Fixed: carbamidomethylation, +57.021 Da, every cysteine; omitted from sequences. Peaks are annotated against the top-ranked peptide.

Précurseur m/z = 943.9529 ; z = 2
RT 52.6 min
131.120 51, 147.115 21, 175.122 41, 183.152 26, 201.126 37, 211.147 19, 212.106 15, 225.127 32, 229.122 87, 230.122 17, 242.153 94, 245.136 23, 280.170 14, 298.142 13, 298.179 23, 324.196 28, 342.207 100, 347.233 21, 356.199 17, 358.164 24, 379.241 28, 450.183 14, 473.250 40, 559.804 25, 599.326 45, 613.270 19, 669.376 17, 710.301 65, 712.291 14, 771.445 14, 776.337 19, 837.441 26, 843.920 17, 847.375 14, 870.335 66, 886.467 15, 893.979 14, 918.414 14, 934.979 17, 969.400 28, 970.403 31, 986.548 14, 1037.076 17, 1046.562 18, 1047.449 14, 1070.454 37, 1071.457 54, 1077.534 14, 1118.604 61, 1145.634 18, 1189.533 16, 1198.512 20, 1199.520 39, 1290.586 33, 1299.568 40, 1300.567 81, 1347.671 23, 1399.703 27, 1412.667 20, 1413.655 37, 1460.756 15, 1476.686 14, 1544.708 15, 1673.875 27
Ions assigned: 147.115 is y1, 613.270 is y5, 776.337 is y6, 847.375 is y7, 918.414 is y8, 1047.449 is y9, 1189.533 is y11, 1290.586 is y12, 1476.686 is y14, 843.920 is y16^2, 298.142 is b3
Suggested sequence: AEPLSVTAAEAAYGDM(+15.99)FK (0.90)
Calculated monoisotopic mass: 1885.8768 Da | Error: +7.7 ppm | Intensity explained: 10% | Cleavages seen: 11 of 17 | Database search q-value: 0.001 | Measured neutral mass: 1885.891 Da | Stretches of unproven order: A1-E2, S5-V6, G14-F17
Likely co-fragmented peptide: EVLMLTQTVCPYCDR/2 at m/z 942.95, with 175.122 is y1, 229.122 is b2, 342.207 is b3, 450.183 is y3, 473.250 is b4, 710.301 is y5, 870.335 is y6, 969.400 is y7, 1070.454 is y8, 1198.512 is y9, 1299.568 is y10

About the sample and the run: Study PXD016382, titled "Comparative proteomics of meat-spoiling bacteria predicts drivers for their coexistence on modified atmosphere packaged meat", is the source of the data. The sample: material: bacterial cells; medium: meat simulation medium; time: exponential growth phase. The enzyme used for digestion was trypsin. Instrument: Q Exactive HF-X (fragmentation by HCD).